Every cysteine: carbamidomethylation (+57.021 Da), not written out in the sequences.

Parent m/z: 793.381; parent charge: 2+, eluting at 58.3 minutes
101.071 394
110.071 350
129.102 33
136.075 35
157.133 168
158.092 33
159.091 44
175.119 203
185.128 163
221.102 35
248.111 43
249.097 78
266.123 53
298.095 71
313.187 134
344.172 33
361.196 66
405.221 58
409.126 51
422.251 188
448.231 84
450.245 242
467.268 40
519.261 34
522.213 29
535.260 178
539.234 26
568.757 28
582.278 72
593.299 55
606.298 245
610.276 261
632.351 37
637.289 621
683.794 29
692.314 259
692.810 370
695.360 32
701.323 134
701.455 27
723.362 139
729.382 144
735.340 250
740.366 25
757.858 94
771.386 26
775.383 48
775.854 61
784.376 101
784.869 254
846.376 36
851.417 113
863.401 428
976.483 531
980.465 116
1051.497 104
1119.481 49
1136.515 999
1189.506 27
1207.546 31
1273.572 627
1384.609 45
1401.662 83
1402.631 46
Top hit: ALQHCLQEASSWR (99%)
Mods: only the fixed ones
Formula: C67H104N22O21S
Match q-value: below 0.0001
Protein: Uncharacterized protein (RL2198, Q1MH77)
Location: 46-58
Taxon: Rhizobium johnstonii
Neutral mass: 1584.747 Da
Residues whose order the peaks leave open: none
What each peak is: 175.119: y1 | 361.196: y2 | 448.231: y3 | 535.260: y4 | 606.298: y5 | 735.340: y6 | 863.401: y7 | 976.483: y8 | 1136.515: y9 | 568.757: y9++ | 1273.572: y10 | 637.289: y10++ | 701.323: y11++ | 757.858: y12++ | 185.128: b2 | 313.187: b3 | 450.245: b4 | 610.276: b5 | 723.362: b6 | 851.417: b7 | 980.465: b8 | 1051.497: b9 | 158.092: y1-NH3 | 344.172: y2-NH3 | 846.376: y7-NH3 | 1119.481: y9-NH3 | 1384.609: y11-NH3 | 692.314: y11-H2O++ | 692.810: y11-NH3++ | 1207.546: b11-H2O | 157.133: a2 | 422.251: a4 | 582.278: a5 | 695.360: a6 | 784.376: precursor-H2O++ | 784.869: precursor-NH3++ | 266.123: internal QH | 298.095: internal HC | 539.234: internal LQHC | 101.071: immonium Q | 110.071: immonium H | 159.091: immonium W

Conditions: The peptides result from digestion with trypsin. Fragmentation by HCD; spectra measured on Orbitrap Exploris 480.